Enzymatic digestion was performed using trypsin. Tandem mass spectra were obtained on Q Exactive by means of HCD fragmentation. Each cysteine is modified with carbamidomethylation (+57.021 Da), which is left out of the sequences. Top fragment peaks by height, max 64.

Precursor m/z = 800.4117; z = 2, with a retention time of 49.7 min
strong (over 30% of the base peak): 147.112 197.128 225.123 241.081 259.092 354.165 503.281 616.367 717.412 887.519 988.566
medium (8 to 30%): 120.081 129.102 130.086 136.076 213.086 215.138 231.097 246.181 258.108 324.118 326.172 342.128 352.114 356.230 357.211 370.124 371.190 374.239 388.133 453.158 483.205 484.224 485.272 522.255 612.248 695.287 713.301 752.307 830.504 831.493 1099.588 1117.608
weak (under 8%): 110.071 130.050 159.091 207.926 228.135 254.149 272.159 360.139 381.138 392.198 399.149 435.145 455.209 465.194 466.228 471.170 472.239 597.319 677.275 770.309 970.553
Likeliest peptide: [-17.0265]-QIEEETGLTIEQVK (almost certain)
Modifications: cyclisation to pyroglutamate on the N-terminus
Bond coverage: 12 of 13
Precursor neutral mass: 1598.809 Da
Order not shown by the fragments: Q1-I2
Annotation:
- y1, 147.112
- y2, 246.181
- y3, 374.239
- y4, 503.281
- y5, 616.367
- y6, 717.412
- y7, 830.504
- y8, 887.519
- y9, 988.566
- y10, 1117.608
- b2, 225.123
- b3, 354.165
- b4, 483.205
- b5, 612.248
- b6, 713.301
- y1-18, 129.102
- y1-17, 130.086
- y3-18, 356.230
- y3-17, 357.211
- y4-18, 485.272
- y9-18, 970.553
- y10-18, 1099.588
- b4-18, 465.194
- b6-18, 695.287
- b7-18, 752.307
- a2, 197.128
- a3, 326.172
- int. ET-18, 213.086
- int. LT, 215.138
- int. QV, 228.135
- int. ET, 231.097
- int. EE-18, 241.081
- int. TGL-18, 254.149
- int. EQ, 258.108
- int. EE, 259.092
- int. TGL, 272.159
- int. EET-18, 342.128
- int. EET, 360.139
- int. EEE-18, 370.124
- int. IEQ, 371.190
- int. EEE, 388.133
- int. TIEQ, 472.239